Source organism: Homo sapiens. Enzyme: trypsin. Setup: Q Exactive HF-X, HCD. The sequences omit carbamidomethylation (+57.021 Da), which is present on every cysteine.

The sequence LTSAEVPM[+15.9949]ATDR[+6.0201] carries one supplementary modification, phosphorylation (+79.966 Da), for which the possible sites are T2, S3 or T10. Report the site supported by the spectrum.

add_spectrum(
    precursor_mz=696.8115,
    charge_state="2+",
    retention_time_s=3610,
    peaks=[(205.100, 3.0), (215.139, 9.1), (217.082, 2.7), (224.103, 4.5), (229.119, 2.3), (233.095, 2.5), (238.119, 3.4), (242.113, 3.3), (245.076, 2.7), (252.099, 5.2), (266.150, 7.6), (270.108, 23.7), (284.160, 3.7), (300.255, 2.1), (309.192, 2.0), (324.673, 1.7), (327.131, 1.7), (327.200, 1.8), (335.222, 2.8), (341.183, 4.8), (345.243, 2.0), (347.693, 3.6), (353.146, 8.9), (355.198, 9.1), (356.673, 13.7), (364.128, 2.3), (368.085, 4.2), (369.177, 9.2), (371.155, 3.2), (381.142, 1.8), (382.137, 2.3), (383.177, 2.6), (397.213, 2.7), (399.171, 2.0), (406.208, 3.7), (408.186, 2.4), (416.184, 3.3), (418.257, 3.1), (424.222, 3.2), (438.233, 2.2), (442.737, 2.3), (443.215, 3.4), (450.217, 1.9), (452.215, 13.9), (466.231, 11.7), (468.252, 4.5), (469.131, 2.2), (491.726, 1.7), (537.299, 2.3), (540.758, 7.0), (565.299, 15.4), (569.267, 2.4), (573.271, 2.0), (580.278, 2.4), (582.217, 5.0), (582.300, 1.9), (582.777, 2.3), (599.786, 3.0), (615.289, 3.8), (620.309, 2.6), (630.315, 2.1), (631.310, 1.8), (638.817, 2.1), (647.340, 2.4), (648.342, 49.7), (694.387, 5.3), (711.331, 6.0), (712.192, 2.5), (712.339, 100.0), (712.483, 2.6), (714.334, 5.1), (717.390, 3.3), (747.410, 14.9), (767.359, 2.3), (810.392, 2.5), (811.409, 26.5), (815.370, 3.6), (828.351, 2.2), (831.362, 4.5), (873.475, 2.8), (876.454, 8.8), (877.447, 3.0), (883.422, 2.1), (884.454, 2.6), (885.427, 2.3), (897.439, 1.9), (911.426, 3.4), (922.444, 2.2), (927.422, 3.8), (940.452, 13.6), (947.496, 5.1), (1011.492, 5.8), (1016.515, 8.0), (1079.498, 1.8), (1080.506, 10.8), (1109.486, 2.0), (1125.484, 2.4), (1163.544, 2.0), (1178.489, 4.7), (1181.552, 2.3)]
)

b2 at 215.139 and y10 at 1178.489 will fit S3 but will not fit T2. A fit to y6^2 at 356.673, y6 at 712.339 and y7 at 811.409 is obtained with S3 and not with T10. Site assignment: S3 (LTS[+79.9663]AEVPM[+15.9949]ATDR[+6.0201]).

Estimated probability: 99%
Peak assignments: 215.139: b2, 284.160: b3-98, 324.673: y6-64^2, 355.198: b4-98, 356.673: y6^2, 364.128: b3-18, 368.085: internal-S[+79.9663]AE, 382.137: b3, 397.213: y3, 406.208: y7^2, 468.252: y4, 469.131: internal-TS[+79.9663]AE, 540.758: y10-98^2, 582.217: b5, 615.289: y5, 648.342: y6-64, 712.339: y6, 747.410: y7-64, 811.409: y7, 876.454: y8-64, 922.444: y8-18, 940.452: y8, 947.496: y9-64, 1011.492: y9, 1080.506: y10-98, 1178.489: y10, 1181.552: y11-98